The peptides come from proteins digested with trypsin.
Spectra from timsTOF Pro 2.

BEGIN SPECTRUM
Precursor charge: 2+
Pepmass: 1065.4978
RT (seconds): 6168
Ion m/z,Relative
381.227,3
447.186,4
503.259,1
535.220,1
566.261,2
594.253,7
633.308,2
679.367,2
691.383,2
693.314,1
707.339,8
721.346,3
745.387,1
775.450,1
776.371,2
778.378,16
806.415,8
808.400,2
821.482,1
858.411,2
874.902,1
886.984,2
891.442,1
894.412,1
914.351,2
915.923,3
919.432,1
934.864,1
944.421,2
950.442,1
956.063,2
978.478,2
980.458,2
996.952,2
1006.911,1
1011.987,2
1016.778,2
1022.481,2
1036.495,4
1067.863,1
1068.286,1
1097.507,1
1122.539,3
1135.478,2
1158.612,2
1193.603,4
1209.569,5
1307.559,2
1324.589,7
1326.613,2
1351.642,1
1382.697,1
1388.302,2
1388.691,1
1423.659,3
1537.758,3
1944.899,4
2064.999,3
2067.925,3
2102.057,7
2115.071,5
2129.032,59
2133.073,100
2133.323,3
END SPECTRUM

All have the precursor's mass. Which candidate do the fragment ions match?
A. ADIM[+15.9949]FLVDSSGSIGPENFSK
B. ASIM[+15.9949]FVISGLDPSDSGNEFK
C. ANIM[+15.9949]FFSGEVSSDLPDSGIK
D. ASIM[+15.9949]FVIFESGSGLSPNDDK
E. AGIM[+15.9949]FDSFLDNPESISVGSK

Best fit: A
b and y ions matched: 13 for A, 1 for B, 2 for C, 1 for D and 2 for E.

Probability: 0.99
Fragment matches: 447.186 = b4+, 566.261 = a5+, 594.253 = b5+, 707.339 = b6+, 721.346 = y6+, 778.378 = y7+, 806.415 = b7+, 891.442 = y8+, 915.923 = y17++, 978.478 = y9+, 1122.539 = y11+, 1209.569 = y12+, 1307.559 = y13-NH3+, 1324.589 = y13+, 1423.659 = y14+